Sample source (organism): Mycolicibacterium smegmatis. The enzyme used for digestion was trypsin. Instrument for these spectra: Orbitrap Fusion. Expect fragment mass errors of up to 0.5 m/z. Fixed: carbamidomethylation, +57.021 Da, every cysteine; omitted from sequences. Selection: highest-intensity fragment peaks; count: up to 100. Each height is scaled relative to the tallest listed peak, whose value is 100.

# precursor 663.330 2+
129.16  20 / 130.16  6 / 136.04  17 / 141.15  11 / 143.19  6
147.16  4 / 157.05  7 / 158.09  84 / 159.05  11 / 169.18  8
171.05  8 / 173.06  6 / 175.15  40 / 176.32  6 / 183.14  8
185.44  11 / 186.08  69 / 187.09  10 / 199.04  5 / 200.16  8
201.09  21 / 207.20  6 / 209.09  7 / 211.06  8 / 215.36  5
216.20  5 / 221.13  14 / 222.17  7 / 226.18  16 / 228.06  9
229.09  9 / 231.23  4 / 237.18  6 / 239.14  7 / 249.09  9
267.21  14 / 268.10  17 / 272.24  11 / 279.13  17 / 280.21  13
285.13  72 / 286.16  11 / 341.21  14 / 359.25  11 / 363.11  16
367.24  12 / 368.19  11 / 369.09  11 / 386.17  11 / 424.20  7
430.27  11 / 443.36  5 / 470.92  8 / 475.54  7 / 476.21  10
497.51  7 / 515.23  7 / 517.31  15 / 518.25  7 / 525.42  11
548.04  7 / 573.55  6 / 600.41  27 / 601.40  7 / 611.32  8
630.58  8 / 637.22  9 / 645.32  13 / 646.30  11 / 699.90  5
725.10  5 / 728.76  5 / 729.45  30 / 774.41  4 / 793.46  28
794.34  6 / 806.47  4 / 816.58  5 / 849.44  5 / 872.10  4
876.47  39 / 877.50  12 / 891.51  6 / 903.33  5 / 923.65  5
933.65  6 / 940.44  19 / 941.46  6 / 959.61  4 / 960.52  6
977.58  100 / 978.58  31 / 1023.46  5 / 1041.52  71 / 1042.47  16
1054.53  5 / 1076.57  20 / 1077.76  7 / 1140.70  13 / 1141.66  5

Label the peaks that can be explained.
158.09: a2, 285.13: b3, 1041.52: y9, 186.08: b2, 175.15: y1, 793.46: y7, 940.44: y8, 268.10: b3-17, 1042.47: y9 iso1, 517.31: y5, 267.21: b3-18, 341.21: y3-18, 1140.70: y10, 645.32: b6-17, 369.09: b4-17, 386.17: b4, 430.27: y4, 359.25: y3, 470.92: y8(2+), 515.23: b5-18, 518.25: y5 iso1, 157.05: y1-18, 941.46: y8 iso1, 794.34: y7 iso1, 1141.66: y10 iso1, 1023.46: y9-18

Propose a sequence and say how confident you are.
NAVTFEM[Oxidation]SAALR
Match confidence: 0.99
Lower-ranked matches: none

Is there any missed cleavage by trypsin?
No missed cleavages.

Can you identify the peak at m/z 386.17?
Assignment for m/z 386.17: b4, i.e. the first 4 residues (NAVT), charge 1+.

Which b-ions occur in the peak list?
b2, b3 and b4.

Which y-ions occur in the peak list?
y1, y3, y4, y5, y7, y8, y9 and y10.